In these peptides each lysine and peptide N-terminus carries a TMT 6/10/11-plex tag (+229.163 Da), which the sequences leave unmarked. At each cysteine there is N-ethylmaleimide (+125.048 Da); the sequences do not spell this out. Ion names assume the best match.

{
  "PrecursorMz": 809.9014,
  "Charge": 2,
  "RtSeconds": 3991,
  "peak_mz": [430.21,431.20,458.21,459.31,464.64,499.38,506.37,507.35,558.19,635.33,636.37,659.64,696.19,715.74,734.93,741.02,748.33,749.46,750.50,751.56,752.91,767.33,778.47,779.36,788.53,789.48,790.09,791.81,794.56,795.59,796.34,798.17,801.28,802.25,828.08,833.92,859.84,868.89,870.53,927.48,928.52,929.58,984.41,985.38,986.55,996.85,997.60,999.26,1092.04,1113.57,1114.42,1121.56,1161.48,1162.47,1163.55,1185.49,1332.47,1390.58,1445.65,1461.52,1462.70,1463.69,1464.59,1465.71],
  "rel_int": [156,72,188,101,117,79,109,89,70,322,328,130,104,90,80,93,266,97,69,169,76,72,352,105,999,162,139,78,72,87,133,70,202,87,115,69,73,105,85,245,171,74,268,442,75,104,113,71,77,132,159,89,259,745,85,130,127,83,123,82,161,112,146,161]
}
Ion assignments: 506.37 [y4] | 635.33 [y5] | 1161.48 [y9] | 458.21 [b1] | 984.41 [b5] | 1113.57 [b6] | 430.21 [a1]
Best match: CPWQDEAFIR
Certainty: probable, 90%
Close rivals: none close
PTMs: only the fixed ones | Calculated monoisotopic mass: 1617.7813 Da | Mass error: +4.3 ppm | Share of listed intensity explained: 14% | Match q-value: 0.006 | Neutral mass: 1617.788 Da

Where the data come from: The sample was prepared from Mus musculus. Proteins were cut into peptides with trypsin. Acquisition details: instrument LTQ Orbitrap Velos, fragmentation CID. Expect fragment mass errors of up to 0.5 m/z.